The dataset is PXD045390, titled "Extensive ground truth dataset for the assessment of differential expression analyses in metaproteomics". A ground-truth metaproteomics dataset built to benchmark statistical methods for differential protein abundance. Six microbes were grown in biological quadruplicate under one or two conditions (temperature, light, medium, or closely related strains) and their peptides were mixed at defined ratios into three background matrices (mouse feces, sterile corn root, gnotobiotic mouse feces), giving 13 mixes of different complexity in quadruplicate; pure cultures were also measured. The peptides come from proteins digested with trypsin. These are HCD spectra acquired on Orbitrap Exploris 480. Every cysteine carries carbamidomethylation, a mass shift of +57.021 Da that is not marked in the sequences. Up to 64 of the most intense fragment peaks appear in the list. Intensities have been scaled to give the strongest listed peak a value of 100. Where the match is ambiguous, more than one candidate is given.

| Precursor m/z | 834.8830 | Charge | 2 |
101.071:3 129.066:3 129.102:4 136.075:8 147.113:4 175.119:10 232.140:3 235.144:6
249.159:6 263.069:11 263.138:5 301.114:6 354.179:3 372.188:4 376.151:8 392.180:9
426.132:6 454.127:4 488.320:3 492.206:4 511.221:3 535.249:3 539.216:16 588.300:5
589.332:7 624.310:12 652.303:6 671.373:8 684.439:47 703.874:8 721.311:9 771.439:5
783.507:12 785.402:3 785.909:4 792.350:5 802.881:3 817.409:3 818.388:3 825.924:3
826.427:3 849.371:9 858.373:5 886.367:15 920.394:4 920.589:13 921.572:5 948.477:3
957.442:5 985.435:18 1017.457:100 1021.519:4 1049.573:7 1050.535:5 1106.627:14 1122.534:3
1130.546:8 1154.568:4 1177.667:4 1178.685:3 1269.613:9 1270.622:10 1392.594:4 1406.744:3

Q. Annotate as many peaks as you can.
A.
- 1017.457: y11
- 539.216: b4
- 624.310: a5
- 175.119: y1
- 721.311: y7
- 849.371: y9
- 392.180: b3
- 376.151: int(DM[+15.9949]L)
- 136.075: imm Y
- 1130.546: y12
- 652.303: b5
- 426.132: int(YDM[+15.9949])
- 249.159: a2
- 588.300: b5-CH4SO
- 792.350: y8
- 920.394: y10
- 1392.594: y14
- 354.179: int(PAGAG)
- 232.140: y2
- 802.881: precursor-CH4SO^2+
- 535.249: y5
- 511.221: a4

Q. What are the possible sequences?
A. LYDM[+15.9949]LPAGAGESSEGR, 99%
Probable second peptide in the scan: VYNDAGEHVPVTVLR, charge 2, m/z 834.94; its peaks: b2 263.138, y4 488.320, b4 492.206, y6 684.439, y7 783.507, b8 886.367, b9 985.435, y10 1106.627, y11 1177.667, y13 1406.744